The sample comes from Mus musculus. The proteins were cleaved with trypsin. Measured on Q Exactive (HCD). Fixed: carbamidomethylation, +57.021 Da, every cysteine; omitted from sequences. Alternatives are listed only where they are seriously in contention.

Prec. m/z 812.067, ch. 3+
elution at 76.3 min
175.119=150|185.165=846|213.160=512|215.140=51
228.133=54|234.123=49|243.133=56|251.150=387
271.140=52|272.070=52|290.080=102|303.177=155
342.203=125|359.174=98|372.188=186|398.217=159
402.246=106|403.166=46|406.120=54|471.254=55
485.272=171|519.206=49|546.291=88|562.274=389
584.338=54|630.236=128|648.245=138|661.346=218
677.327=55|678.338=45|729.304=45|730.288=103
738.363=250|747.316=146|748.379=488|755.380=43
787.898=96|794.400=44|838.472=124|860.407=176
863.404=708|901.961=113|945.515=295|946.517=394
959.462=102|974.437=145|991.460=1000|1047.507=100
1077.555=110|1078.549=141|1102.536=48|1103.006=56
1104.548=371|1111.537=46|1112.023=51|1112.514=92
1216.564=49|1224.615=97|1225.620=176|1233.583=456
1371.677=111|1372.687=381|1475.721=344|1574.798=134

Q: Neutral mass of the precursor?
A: Result 2433.179 Da; calc: (m/z − 1.00728) × 3.

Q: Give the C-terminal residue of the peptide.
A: Arginine, i.e. R.

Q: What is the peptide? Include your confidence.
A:
1) VLECMNLVK(+114.04)EIQDSVCVQR (99%)

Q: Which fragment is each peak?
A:
m/z 991.460: y8
m/z 185.165: a2
m/z 863.404: y7
m/z 213.160: b2
m/z 748.379: y6
m/z 1233.583: y10
m/z 562.274: y4
m/z 1104.548: y9
m/z 1475.721: y11
m/z 738.363: y11^2+
m/z 661.346: y5
m/z 372.188: int K(+114.04)E
m/z 860.407: b7
m/z 485.272: int K(+114.04)EI
m/z 303.177: y2
m/z 175.119: y1
m/z 747.316: b6
m/z 974.437: y8-NH3
m/z 1574.798: y12
m/z 342.203: b3
m/z 402.246: y3
m/z 730.288: b6-NH3
m/z 290.080: int EC
m/z 959.462: b8
m/z 359.174: int MNL
m/z 787.898: y12^2+
m/z 1103.006: y17-NH3^2+
m/z 243.133: int LE
m/z 471.254: int VK(+114.04)E
m/z 406.120: int CMN
m/z 228.133: int NL
m/z 584.338: int LVK(+114.04)E
m/z 272.070: int EC-H2O
m/z 215.140: int LE-CO
m/z 1216.564: y10-NH3
m/z 519.206: int CMNL
m/z 403.166: int LEC
m/z 1111.537: y17^2+
m/z 729.304: b6-H2O

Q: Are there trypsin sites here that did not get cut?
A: Zero missed sites.